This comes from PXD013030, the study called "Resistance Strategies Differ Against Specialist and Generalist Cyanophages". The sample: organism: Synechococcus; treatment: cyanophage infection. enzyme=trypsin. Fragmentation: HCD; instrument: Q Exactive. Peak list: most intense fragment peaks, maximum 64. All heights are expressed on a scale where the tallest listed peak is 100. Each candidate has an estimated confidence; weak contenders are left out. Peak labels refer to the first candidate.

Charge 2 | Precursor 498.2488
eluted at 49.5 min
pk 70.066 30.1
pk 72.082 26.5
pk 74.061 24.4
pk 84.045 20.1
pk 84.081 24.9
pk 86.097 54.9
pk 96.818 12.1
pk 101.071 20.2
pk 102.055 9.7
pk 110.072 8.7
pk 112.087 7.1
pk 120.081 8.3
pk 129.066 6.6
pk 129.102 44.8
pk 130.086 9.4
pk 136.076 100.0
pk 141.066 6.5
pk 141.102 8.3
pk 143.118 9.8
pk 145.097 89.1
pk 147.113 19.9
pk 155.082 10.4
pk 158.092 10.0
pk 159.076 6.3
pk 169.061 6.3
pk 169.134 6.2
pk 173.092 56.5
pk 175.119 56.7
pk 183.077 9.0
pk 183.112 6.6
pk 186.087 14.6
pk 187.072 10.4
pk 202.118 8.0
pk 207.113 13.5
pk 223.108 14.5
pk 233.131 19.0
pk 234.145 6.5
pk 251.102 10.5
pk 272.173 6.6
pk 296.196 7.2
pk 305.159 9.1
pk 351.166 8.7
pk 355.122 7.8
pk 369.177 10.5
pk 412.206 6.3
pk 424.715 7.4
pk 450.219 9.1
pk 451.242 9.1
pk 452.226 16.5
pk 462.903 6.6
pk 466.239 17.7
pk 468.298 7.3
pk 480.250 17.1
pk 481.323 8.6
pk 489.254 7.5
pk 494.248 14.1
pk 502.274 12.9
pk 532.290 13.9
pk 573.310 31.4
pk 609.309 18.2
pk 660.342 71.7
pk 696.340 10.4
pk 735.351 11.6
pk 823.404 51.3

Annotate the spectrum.
175.119	y1
502.274	y4
573.310	y5
660.342	y6
823.404	y7
412.206	y7^2
173.092	b2
158.092	y1-NH3
155.082	b2-H2O
74.061	a1
145.097	a2
141.066	internal-SA-H2O
159.076	internal-SA
186.087	internal-AN
223.108	internal-YS-CO
251.102	internal-YS
72.082	immonium V
112.087	immonium R-NH3
136.076	immonium Y

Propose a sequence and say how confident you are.
TAYSANNVR, almost certain, 99%

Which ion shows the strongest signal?
The ion at m/z 136.076 is immonium Y, corresponding to the immonium ion of tyrosine.

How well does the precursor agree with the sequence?
From the calculated m/z, 498.2489, an error of -0.2 ppm follows.